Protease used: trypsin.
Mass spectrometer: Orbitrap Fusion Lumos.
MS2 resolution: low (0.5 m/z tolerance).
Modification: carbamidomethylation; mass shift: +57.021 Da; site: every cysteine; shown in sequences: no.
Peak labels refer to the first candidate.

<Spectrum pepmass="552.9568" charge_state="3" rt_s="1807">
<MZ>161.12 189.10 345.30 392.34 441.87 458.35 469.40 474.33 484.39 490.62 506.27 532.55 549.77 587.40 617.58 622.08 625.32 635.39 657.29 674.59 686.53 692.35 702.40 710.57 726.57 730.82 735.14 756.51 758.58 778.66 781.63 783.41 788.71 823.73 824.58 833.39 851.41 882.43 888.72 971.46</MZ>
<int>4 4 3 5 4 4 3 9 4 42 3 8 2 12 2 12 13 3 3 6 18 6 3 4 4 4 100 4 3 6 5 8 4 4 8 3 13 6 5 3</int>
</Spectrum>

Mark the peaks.
345.30 → y3
474.33 → y4
587.40 → y5
622.08 → y11++
735.14 → y13++
490.62 → y13+++
778.66 → y14++
189.10 → b2
971.46 → b9
692.35 → b13++
625.32 → b6-NH3
882.43 → b8-H2O
161.12 → a2
686.53 → y6 or y12++

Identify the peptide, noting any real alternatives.
TSPEAREEAVLEAVR
Reliability: high, 99%
Other possibilities: -

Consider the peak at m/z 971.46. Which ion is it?
It is b9 at m/z 971.46: the first 9 residues (TSPEAREEA), charge 1+.

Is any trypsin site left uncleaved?
After R6; 1 in total.